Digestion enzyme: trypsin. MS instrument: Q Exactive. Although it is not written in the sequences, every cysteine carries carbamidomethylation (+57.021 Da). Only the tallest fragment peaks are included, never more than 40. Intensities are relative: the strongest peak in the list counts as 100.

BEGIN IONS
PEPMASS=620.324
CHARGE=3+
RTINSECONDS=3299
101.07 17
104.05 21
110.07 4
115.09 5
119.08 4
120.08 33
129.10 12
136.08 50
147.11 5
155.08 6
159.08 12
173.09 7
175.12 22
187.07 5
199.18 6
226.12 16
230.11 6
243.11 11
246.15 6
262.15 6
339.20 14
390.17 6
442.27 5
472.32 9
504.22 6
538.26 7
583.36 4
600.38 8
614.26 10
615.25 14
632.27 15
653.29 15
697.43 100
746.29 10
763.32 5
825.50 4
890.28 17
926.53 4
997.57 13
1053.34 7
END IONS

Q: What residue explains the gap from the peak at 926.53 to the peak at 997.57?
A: A gap of 71.04 fits alanine (A), residue mass 71.04.

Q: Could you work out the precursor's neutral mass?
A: (m/z − 1.00728) × 3 = 1857.950 Da.

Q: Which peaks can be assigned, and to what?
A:
697.43	y6
120.08	imm. F
175.12	y1
104.05	imm. M
101.07	a1
226.12	int(QP)
632.27	b5
615.25	b5-NH3
339.20	int(PQL)
997.57	y9
243.11	b2
746.29	b6-NH3
614.26	b5-H2O
472.32	y4
600.38	y5
173.09	int(AT)
155.08	int(AT-H2O)
246.15	y2
390.17	b3
504.22	b4
230.11	int(TQ)
763.32	b6
926.53	y8
825.50	y7
583.36	y5-NH3

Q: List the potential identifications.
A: QNFNQMVATQPQLIAR
Match probability: 99%

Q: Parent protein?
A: Cyclic nucleotide-binding domain-containing protein (HMPREF9195_01483, A0AA87TEU2, Treponema medium), residues 275 to 290.

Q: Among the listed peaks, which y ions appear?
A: y1, y2, y4, y5, y6, y7, y8 and y9.